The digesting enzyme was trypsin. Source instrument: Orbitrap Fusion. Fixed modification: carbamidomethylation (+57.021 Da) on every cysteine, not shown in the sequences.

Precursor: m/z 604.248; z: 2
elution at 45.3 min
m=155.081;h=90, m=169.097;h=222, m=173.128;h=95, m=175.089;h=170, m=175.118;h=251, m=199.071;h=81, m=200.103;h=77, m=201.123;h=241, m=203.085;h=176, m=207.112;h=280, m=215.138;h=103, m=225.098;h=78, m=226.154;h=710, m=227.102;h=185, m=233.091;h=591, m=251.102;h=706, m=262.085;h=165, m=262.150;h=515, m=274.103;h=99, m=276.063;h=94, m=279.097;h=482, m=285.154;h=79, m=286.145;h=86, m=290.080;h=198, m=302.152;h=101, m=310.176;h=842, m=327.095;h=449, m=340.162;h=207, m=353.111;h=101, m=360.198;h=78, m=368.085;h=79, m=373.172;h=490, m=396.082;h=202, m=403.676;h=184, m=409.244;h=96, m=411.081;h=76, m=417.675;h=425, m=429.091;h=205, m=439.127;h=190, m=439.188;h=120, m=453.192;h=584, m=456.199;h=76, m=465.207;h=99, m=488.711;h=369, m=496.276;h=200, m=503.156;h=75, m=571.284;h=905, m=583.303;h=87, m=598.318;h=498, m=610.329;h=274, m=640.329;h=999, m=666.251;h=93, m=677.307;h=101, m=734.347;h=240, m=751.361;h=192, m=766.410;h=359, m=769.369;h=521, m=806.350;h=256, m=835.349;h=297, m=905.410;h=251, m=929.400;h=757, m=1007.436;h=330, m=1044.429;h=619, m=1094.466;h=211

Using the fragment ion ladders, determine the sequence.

From precursor m/z 604.248 and charge 2+, the neutral mass comes to 1206.481 Da.

Here is the y series, read from the C-terminus and starting from water plus a proton (19.018):
y2 310.176: +291.158 = a gap that may be K + Y (this step gives no order)
y3 409.244: +99.068 = V
y4 496.276: +87.032 = S
y5 583.303: +87.027 = S
y6 640.329: +57.026 = G
y7 769.369: +129.040 = E
y8 929.400: +160.031 = C(+57.02)
y9 1044.429: +115.029 = D
The last y ion falls 163.06 short of MH+, which corresponds to Y

We read the b series from the N-terminus, starting from a proton (1.007):
b2 279.097: +278.090 = a gap that may be D + Y, or F + M, or M + M(+15.99) (this step gives no order)
b3 439.127: +160.030 = C(+57.02)

Combined: YDCEGSSV[291.158]. These steps give only the mass of each gap.

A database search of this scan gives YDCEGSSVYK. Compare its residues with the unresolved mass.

YK accounts for the 291.158 gap (calc. 291.158).
Its calculated mass is 1206.486 Da, and the precursor gives 1206.481.

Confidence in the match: firm
Matched peaks: 251.102 = a2 | 274.103 = int EGS | 279.097 = b2 | 310.176 = y2 | 409.244 = y3 | 439.127 = b3 | 456.199 = y8-H2O^2+ | 465.207 = y8^2+ | 496.276 = y4 | 583.303 = y5 | 640.329 = y6 | 751.361 = y7-H2O | 769.369 = y7 | 929.400 = y8 | 1044.429 = y9
Probable co-eluting peptide: ISSGEYPPDSR (2+, m/z 604.29): 175.118 = y1 | 201.123 = b2 | 262.150 = y2 | 571.284 = y5 | 734.347 = y6 | 1007.436 = y9 | 1094.466 = y10